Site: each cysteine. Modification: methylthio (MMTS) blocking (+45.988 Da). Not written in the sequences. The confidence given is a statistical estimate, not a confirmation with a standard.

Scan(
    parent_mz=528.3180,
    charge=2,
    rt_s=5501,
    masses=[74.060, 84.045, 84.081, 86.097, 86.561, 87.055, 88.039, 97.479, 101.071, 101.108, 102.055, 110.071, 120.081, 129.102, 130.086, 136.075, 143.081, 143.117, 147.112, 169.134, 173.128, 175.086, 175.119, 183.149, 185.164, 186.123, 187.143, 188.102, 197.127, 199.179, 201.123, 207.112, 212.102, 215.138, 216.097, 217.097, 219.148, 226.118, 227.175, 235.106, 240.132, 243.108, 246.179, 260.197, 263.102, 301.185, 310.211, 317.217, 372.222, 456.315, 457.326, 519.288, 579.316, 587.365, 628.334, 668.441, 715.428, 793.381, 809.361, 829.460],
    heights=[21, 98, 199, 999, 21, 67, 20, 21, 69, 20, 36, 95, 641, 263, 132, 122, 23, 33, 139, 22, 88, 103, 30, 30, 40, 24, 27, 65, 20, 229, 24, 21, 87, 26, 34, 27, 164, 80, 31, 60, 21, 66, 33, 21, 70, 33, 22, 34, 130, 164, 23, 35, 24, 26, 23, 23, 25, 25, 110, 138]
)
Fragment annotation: 84.05 [Imm-Q-NH3] | 84.08 [Imm-K-NH3] | 86.10 [Imm-L/I] | 87.06 [Imm-N] | 101.07 [Imm-Q] | 101.11 [Imm-K] | 129.10 [y1-H2O+] | 130.09 [y1-NH3+] | 147.11 [y1+] | 199.18 [a2+] | 227.18 [b2+] | 246.18 [y2+] | 310.21 [int PIV] | 456.32 [y4+] | 587.37 [y5+] | 715.43 [y6+] | 829.46 [y7+]
ID: LLNQMPIVK 99%
Modified residues: none; Elemental formula: C48H86N12O12S; Precursor mass error: +0.5 ppm; Intensity explained: 50%; Bond coverage: 6 of 8; From protein: DNA polymerase epsilon catalytic subunit A (POL2, P21951); Residues: 1606-1614; Organism: Saccharomyces cerevisiae; Neutral mass: 1054.621 Da

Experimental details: Source species: Saccharomyces cerevisiae. Sample conditions: material: whole cell lysate, affinity pulldown eluate; medium: YPD; time: mid-exponential phase. Proteolysis was carried out with trypsin. The instrument was Q Exactive.